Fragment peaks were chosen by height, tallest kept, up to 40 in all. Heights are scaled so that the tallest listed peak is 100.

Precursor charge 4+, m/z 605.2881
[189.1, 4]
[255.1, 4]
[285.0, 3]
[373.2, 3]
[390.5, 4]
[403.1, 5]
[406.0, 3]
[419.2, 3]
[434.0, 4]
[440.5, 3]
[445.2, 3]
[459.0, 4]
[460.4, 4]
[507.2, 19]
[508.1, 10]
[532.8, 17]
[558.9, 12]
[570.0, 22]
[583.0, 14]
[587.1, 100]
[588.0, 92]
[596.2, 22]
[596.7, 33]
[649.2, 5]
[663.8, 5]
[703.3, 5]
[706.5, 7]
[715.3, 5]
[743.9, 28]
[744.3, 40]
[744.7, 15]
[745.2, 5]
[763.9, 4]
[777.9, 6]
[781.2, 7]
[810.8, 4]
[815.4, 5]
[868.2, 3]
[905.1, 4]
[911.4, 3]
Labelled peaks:
403.1 y(3)
744.3 y(20)+++
189.1 b(2)
460.4 b(9)++
558.9 b(15)+++
583.0 y(15)-H2O+++ or y(15)-NH3+++
Possible sequences:
- MGPPSGKTYMGWWGHMGGPKQK (confidence 60%)
- another sequence or form (confidence 40%)

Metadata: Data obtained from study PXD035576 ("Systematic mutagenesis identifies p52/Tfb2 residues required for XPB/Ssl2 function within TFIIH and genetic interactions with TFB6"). Organism of origin: Saccharomyces cerevisiae. Sample conditions: material: Rad3-protein A immunoprecipitate (TFIIH) from whole-cell extract; medium: CSM minus leucine; extract: IgG pull-down, TEV elution, trypsin digest. Cleavage enzyme: trypsin. MS instrument: Orbitrap Eclipse. Fragments were measured at unit resolution, so match them within 0.5 m/z.